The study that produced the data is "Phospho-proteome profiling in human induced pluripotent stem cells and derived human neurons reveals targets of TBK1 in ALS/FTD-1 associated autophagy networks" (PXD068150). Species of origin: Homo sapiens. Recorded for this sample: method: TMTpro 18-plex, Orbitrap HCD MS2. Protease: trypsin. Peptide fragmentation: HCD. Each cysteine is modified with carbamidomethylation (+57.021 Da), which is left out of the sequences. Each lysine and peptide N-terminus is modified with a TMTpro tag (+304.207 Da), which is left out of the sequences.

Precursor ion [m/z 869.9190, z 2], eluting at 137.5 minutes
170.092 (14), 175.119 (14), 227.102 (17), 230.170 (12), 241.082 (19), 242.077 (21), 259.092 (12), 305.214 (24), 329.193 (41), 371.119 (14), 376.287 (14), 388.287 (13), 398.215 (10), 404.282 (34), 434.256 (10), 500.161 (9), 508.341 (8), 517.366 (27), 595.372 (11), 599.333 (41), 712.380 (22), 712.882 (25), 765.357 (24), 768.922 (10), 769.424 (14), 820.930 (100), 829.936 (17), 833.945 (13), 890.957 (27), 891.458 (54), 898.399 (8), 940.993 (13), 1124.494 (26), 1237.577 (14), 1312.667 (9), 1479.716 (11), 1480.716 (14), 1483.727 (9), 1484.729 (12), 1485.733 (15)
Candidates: {"VLPEAGAGEDS[Phospho]PGR": "90%"}
Share of listed intensity explained: 40%; Backbone bonds with an ion: 4 of 13; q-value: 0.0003; Residues whose order the peaks leave open: P3-S11, P12-G13
Identified fragments:
820.930	precursor-H3PO4++
329.193	y3+
404.282	b1+
517.366	b2+
1124.494	y12-H3PO4+
305.214	tag ion
1237.577	y13-H3PO4+
376.287	a1+
175.119	y1+
398.215	y4-H3PO4+
1312.667	b11-H3PO4+
898.399	y10-H3PO4+